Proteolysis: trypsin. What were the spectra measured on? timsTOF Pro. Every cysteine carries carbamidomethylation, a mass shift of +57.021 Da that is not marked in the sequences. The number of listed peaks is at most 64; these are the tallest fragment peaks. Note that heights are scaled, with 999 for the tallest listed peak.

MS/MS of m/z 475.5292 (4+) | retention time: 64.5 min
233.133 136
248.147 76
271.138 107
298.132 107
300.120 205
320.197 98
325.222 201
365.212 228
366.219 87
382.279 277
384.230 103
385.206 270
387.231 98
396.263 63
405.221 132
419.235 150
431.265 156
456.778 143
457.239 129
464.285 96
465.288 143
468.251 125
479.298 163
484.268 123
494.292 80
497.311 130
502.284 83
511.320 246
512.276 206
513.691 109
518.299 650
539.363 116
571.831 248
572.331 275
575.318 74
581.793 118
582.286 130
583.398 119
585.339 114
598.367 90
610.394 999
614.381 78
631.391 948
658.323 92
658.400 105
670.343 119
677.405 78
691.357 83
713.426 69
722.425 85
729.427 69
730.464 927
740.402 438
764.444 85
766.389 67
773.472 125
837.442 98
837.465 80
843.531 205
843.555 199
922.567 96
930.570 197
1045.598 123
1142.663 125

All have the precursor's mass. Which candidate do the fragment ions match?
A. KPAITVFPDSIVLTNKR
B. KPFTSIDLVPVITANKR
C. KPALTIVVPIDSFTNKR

A, sequence KPAITVFPDSIVLTNKR.

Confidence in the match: 90%
Explained peaks:
* 300.120 = internal PDS
* 456.778 = y8-H2O^2+
* 494.292 = b5-NH3
* 511.320 = b5
* 512.276 = internal PDSIV
* 518.299 = y4
* 571.831 = y10^2+
* 572.331 = y10^2+ M+1
* 585.339 = b11^2+
* 610.394 = b6
* 631.391 = y5
* 713.426 = y6-NH3
* 730.464 = y6
* 843.531 = y7
* 930.570 = y8
* 1045.598 = y9
* 1142.663 = y10